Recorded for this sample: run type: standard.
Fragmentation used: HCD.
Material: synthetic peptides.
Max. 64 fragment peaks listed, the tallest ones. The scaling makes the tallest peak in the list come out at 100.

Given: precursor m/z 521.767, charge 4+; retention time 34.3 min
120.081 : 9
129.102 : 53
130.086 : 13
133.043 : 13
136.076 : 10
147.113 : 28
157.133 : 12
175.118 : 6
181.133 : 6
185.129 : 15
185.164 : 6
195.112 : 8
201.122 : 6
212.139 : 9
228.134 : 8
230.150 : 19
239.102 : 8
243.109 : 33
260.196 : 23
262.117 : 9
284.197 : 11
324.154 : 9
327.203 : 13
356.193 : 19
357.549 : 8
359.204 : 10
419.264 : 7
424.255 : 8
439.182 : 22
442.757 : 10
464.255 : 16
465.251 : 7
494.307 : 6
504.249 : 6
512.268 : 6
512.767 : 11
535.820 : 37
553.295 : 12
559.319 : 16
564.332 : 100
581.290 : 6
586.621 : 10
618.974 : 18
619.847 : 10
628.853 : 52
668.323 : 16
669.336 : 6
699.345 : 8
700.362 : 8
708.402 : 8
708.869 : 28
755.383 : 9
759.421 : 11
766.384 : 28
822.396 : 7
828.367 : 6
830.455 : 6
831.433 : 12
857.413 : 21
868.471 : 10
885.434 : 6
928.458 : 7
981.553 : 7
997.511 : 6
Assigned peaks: 120.081 F immonium, 129.102 y1-H2O, 130.086 y1-NH3, 133.043 C(cam) immonium, 147.113 y1, 195.112 int(PP), 212.139 b2-H2O, 230.150 b2, 260.196 y2, 324.154 int(PPE), 327.203 b3, 357.549 y9³⁺, 424.255 b4, 439.182 int(PPED), 535.820 y9²⁺, 553.295 b5, 564.332 y10²⁺, 586.621 y15³⁺, 618.974 y16³⁺, 619.847 y11-H2O²⁺, 628.853 y11²⁺, 668.323 b6, 700.362 y12-NH3²⁺, 708.869 y12²⁺, 766.384 y13²⁺, 822.396 y14-NH3²⁺
Top hit: KTPPEDC(cam)EGPFRPAEILK
How sure: near certain, 99%
PTMs: carbamidomethylation on C7
Monoisotopic mass: 2083.0408 Da
Share of listed intensity explained: 60%
Bonds covered: 10 of 17
Observed mass: 2083.039 Da
Order not shown by the fragments: K1-T2, P10-I16